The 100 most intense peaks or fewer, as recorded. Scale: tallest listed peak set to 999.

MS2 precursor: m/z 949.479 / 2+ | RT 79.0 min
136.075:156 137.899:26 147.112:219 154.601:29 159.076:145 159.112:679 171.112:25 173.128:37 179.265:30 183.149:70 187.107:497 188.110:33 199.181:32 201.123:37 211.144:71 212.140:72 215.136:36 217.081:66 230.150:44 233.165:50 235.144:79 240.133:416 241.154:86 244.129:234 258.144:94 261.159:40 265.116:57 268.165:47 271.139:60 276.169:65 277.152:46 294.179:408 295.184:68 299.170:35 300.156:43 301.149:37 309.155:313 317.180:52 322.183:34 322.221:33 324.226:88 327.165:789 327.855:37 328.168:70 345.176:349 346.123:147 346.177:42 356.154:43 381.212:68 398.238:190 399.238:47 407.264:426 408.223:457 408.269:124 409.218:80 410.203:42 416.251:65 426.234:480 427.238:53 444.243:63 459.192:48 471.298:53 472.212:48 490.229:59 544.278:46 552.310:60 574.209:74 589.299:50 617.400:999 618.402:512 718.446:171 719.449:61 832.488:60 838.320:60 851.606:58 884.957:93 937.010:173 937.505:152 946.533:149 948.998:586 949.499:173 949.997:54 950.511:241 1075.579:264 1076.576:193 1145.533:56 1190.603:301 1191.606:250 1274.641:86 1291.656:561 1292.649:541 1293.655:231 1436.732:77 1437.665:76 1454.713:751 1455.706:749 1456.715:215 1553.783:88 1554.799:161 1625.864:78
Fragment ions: 147.112: y1, 294.179: y2, 407.264: y3, 617.400: y5, 718.446: y6, 832.488: y7, 946.533: y8, 1075.579: y9, 1190.603: y10, 1291.656: y11, 1454.713: y12, 1553.783: y13, 187.107: b2, 244.129: b3, 345.176: b4, 444.243: b5, 276.169: y2-H2O, 277.152: y2-NH3, 327.165: b4-H2O, 426.234: b5-H2O, 589.299: b6-H2O, 159.112: a2, 317.180: a4, 416.251: a5, 159.076: internal-GT, 173.128: internal-TV-CO, 183.149: internal-PI-CO, 201.123: internal-TV, 211.144: internal-PI, 217.081: internal-TD, 233.165: internal-LF-CO, 240.133: internal-VGT-H2O, 258.144: internal-VGT, 261.159: internal-LF, 265.116: internal-YT, 324.226: internal-PIL, 346.123: internal-TDE, 471.298: internal-PILF, 136.075: immonium Y, 188.110: b2 13C, 295.184: y2 13C, 328.168: b4-H2O 13C, 346.177: b4 13C, 408.269: y3 13C, 427.238: b5-H2O 13C, 618.402: y5 13C, 719.449: y6 13C, 1076.576: y9 13C, 1191.606: y10 13C, 1292.649: y11 13C, 1293.655: y11 13C2, 1455.706: y12 13C, 1456.715: y12 13C2, 1554.799: y13 13C
Leading candidate: SVGTVYTDENNTPILFK (firm)
Modifications: none | Calculated monoisotopic mass: 1896.9469 Da | Cleavages seen: 14 of 16 | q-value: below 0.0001 | Protein: Translation machinery-associated protein 64 (TMA64, Q04600) | Stretches of unproven order: S1-V2, P13-I14

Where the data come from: The sample was sourced from Saccharomyces cerevisiae. Recorded for this sample: strain: S288c (ATCC 204508); material: tryptic digest of whole cells with spiked-in protein digests; spike-in mixture: sample 1. Proteolysis was carried out with trypsin. Run on Q Exactive, fragmented with HCD.